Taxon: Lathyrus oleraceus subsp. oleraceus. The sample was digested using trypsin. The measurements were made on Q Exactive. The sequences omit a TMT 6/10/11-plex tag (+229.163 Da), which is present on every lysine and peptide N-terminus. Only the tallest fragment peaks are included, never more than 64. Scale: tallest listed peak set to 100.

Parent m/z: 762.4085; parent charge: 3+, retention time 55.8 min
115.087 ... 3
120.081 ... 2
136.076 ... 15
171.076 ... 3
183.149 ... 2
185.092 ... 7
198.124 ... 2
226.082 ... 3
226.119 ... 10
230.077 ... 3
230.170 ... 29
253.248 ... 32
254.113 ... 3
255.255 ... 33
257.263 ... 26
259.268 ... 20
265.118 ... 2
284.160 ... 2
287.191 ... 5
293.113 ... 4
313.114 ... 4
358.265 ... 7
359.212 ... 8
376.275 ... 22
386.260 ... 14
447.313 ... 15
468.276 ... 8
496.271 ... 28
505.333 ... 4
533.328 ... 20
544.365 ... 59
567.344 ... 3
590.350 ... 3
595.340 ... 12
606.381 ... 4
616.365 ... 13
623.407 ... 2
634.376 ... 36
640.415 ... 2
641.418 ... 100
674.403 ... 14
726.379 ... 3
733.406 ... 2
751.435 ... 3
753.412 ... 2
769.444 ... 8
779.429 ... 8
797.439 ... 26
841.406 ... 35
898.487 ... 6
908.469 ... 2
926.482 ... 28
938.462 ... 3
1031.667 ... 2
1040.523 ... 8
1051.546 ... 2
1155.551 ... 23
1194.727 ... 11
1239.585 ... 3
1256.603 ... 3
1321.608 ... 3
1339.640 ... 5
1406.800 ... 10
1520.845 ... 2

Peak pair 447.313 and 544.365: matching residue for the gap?
Gap: 97.052 | Match: proline (P) | Residue mass: 97.053

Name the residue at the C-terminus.
It is lysine (K).

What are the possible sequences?
#1 GVFTYENDTTSTVPPAK: 0.99

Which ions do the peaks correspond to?
376.275 [y(1)], 447.313 [y(2)], 544.365 [y(3)], 641.418 [y(4)], 287.191 [b(1)], 386.260 [b(2)], 533.328 [b(3)], 634.376 [b(4)], 797.439 [b(5)], 926.482 [b(6)], 1040.523 [b(7)], 1155.551 [b(8)], 1256.603 [b(9)], 623.407 [y(4)-H2O], 616.365 [b(4)-H2O], 779.429 [b(5)-H2O], 908.469 [b(6)-H2O], 1339.640 [b(10)-H2O], 358.265 [a(2)], 505.333 [a(3)], 606.381 [a(4)], 769.444 [a(5)], 898.487 [a(6)], 230.077 [internal ND], 265.118 [internal TY], 293.113 [internal YE], 120.081 [F immonium], 136.076 [Y immonium], 230.170 [cleaved tag]